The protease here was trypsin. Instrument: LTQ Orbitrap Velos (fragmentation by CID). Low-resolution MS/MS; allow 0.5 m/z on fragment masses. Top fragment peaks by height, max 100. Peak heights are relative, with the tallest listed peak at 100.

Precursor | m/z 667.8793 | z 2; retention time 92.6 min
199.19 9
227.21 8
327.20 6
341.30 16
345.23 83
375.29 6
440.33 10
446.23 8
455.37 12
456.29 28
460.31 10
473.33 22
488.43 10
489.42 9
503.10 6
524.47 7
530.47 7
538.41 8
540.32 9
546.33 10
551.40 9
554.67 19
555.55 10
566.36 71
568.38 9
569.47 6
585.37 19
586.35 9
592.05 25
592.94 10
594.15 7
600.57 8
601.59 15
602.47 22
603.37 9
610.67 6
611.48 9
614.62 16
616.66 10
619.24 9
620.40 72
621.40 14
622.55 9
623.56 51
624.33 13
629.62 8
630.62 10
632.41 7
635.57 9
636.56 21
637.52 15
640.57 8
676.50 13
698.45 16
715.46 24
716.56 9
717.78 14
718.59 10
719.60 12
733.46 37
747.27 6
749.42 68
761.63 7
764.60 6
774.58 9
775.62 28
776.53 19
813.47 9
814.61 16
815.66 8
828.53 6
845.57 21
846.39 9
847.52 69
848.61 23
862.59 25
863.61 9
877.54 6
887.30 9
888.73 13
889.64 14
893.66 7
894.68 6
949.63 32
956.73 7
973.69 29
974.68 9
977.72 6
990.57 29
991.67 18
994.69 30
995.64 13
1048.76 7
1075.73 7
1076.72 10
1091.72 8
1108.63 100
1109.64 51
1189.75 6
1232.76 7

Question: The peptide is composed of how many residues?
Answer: 11 residues.

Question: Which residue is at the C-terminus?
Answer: Lysine [K].

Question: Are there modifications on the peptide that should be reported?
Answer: No reportable modification.

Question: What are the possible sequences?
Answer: LINFNLFQPTK 99%

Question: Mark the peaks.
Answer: a_2 at 199.19, b_2 at 227.21, y_3-H2O at 327.20, b_3 at 341.30, y_3 at 345.23, y_4-NH3 at 456.29, a_4 at 460.31, y_4 at 473.33, b_4 at 488.43, b_5-NH3 at 585.37, b_5-NH3 isotope at 586.35, y_10(2+) at 611.48, y_5 at 620.40, y_5 isotope at 621.40, b_6-NH3 at 698.45, b_6 at 715.46, b_6 isotope at 716.56, y_6 at 733.46, b_7-NH3 at 845.57, b_7-NH3 isotope at 846.39, y_7 at 847.52, y_7 isotope at 848.61, b_7 at 862.59, b_7 isotope at 863.61, b_8 at 990.57, b_8 isotope at 991.67, y_8 at 994.69, y_8 isotope at 995.64, y_9-NH3 at 1091.72, y_9 at 1108.63, y_9 isotope at 1109.64

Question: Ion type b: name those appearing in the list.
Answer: b2, b3, b4, b6, b7 and b8.

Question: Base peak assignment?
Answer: For m/z 1108.63, the assignment is y_9: the last 9 residues (NFNLFQPTK), charge 1+.